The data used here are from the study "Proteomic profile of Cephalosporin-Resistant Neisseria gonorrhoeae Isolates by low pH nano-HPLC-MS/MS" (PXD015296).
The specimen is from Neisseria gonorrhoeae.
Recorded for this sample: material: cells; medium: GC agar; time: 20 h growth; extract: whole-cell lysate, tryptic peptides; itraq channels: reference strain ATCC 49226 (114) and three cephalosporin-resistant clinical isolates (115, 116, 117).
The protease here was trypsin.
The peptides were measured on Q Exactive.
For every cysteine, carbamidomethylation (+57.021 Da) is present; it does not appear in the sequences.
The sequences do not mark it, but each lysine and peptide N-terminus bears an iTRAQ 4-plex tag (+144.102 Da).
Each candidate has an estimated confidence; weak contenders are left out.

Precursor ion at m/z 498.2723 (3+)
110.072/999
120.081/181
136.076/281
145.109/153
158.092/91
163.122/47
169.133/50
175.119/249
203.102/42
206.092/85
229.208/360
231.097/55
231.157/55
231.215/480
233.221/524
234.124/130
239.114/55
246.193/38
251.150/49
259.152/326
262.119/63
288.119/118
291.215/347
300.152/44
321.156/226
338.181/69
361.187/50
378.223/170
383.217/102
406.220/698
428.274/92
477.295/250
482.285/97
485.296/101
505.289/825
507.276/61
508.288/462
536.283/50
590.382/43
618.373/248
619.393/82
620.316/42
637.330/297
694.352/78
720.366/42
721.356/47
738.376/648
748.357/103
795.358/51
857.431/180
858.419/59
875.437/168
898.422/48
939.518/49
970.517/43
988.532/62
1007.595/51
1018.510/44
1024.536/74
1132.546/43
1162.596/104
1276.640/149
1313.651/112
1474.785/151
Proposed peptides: {"NFVLHTEGLYR": "99%"}
Modifications: only the fixed ones
Theoretical neutral mass: 1491.7956 Da
Explained intensity: 64%
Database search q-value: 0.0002
Interpreted peaks: 175.12 y1, 338.18 y2, 508.29 y4, 637.33 y5, 738.38 y6, 875.44 y7, 259.15 b1, 406.22 b2, 505.29 b3, 618.37 b4, 378.22 b5++, 158.09 y1-NH3, 321.16 y2-NH3, 720.37 y6-H2O, 721.36 y6-NH3, 857.43 y7-H2O, 970.52 y8-H2O, 1024.54 b8-H2O, 231.16 a1, 477.30 a3, 590.38 a4, 203.10 int(TE-CO), 231.10 int(TE), 239.11 int(HT), 251.15 int(LH), 288.12 int(TEG), 110.07 immonium H, 120.08 immonium F, 136.08 immonium Y, 145.11 cleaved tag